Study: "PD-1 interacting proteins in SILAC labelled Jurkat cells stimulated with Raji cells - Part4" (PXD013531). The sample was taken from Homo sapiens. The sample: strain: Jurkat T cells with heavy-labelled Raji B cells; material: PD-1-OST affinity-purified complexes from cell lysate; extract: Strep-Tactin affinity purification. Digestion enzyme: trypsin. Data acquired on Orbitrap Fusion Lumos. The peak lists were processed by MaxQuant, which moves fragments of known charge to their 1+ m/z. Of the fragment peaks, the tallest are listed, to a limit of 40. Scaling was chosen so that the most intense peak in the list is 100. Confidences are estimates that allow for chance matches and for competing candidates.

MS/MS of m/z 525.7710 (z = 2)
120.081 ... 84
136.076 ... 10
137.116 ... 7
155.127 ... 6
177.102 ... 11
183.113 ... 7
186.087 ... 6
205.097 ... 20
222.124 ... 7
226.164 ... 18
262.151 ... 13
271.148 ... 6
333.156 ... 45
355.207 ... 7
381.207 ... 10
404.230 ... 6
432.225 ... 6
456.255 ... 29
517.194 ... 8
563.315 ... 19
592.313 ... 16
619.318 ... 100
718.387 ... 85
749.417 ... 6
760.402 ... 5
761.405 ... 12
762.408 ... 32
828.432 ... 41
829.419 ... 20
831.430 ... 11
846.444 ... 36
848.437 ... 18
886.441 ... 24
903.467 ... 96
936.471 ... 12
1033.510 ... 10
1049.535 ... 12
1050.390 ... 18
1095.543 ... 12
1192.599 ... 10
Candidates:
1) FGQVYTEAK(+8.01) (high)
Formula: C42[13C]6H71N9[15N]2O15 | Calculated mass: 1049.5273 Da | Intensity explained: 73% | Bond coverage: 8 of 8 | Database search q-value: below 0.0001 | Order taken from the database: none
What each peak is: 120.08 -> imm. F, 136.08 -> imm. Y, 137.12 -> y1-H2O, 155.13 -> y1, 177.10 -> a2, 186.09 -> int. GQ, 205.10 -> b2, 226.16 -> y2, 333.16 -> b3, 355.21 -> y3, 404.23 -> a4, 432.23 -> b4, 456.26 -> y4, 619.32 -> y5, 718.39 -> y6, 828.43 -> y7-H2O, 829.42 -> y7-NH3, 846.44 -> y7, 886.44 -> y8-NH3, 903.47 -> y8